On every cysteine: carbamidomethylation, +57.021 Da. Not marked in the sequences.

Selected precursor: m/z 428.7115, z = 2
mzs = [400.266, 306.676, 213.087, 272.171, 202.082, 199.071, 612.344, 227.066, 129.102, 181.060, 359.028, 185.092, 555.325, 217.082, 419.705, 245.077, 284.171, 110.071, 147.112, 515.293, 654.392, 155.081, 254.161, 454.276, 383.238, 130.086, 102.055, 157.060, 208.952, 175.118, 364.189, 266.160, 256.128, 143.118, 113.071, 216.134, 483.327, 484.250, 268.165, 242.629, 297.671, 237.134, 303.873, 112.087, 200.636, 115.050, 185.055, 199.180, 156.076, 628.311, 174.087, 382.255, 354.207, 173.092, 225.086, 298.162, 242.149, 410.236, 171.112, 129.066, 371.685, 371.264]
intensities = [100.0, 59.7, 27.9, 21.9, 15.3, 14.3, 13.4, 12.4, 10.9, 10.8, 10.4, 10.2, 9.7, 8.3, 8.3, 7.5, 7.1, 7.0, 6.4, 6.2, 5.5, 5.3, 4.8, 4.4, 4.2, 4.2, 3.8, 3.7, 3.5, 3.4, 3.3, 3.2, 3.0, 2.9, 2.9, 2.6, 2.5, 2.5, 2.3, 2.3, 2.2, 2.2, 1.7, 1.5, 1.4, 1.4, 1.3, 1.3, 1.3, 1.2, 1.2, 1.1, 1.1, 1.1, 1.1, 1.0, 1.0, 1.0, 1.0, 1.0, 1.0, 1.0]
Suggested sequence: EDPDPRK (confident, 98%)
PTMs: none
Formula: C35H57N11O14
Calculated mass: 855.4086 Da
Mass error: -0.2 ppm
Bonds covered: 5 of 6
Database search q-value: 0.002
Order taken from the database: P5-R6
Fragment ions:
| m/z | ion |
|---|---|
| 102.055 | a1 |
| 112.087 | imm R-NH3 |
| 129.102 | y1-H2O |
| 130.086 | y1-NH3 |
| 147.112 | y1 |
| 185.092 | DP-CO internal |
| 213.087 | DP internal |
| 217.082 | a2 |
| 227.066 | b2-H2O |
| 245.077 | b2 |
| 254.161 | PR internal |
| 297.671 | y5-H2O++ |
| 298.162 | y5-NH3++ |
| 306.676 | y5++ |
| 364.189 | y6++ |
| 382.255 | y3-H2O |
| 383.238 | y3-NH3 |
| 400.266 | y3 |
| 419.705 | prec-H2O++ |
| 515.293 | y4 |
| 612.344 | y5 |

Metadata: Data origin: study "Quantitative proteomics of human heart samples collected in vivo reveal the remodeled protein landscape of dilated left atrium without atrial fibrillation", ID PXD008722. In terms of species, the sample is from Homo sapiens. Sample conditions: material: right atrium biopsy; clinical group: mitral valve regurgitation; fraction: 3. Cleavage enzyme: trypsin. Instrument: Q Exactive, HCD.